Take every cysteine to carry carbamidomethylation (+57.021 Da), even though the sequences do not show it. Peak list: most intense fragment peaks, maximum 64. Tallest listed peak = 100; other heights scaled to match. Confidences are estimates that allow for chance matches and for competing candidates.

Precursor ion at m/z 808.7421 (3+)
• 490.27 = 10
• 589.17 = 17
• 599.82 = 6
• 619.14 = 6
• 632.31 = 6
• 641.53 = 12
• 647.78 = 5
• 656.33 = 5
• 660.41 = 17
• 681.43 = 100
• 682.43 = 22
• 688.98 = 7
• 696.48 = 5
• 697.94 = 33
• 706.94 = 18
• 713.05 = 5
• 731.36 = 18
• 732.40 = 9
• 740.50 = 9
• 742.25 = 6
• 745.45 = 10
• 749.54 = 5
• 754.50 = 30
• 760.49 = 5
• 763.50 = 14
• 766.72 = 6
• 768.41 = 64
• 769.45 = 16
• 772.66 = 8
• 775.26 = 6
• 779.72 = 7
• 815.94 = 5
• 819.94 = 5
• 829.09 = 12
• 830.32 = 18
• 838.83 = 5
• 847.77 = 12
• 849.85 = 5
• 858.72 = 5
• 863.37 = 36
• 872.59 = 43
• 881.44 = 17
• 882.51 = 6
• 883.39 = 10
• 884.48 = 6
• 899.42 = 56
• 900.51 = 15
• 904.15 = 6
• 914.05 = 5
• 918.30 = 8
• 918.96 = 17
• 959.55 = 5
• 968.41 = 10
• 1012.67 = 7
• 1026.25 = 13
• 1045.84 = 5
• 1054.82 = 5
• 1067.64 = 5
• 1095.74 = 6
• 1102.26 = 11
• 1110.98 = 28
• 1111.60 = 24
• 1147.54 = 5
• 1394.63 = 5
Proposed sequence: IHYTEMYEMLTLMSPPLGLGK - very high, 99%
Theoretical neutral mass: 2423.1939 Da
Error: +4.4 ppm
Matched intensity: 62%
Neutral mass: 2423.204 Da
Order taken from the database: I1-M6, Y7-M9, P15-L17, G18-L19, G20-K21
Peak labels: y(7) 681.43 | y(8) 768.41 | y(9) 899.42 | y(10) 1012.67 | b(6) 775.26 | b(9)²⁺ 599.82 | b(10)²⁺ 656.33 | b(11)²⁺ 706.94 | b(12)²⁺ 763.50 | b(13)²⁺ 829.09 | b(14)²⁺ 872.59 | b(17)²⁺ 1026.25 | b(19)²⁺ 1110.98 | y(9)-H2O 881.44 | b(11)-H2O 1394.63 | b(11)-H2O²⁺ 697.94 | b(12)-H2O²⁺ 754.50 | b(14)-H2O²⁺ 863.37 | b(19)-H2O²⁺ 1102.26 | y(7) iso1 682.43 | y(8) iso1 769.45 | y(9)-H2O iso1 882.51 | y(9) iso1 900.51

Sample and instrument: Organisms in this study: Mus musculus and Rattus norvegicus. The digest was prepared with trypsin. Spectra were acquired by CID fragmentation. MS2 resolution: low (0.5 m/z tolerance).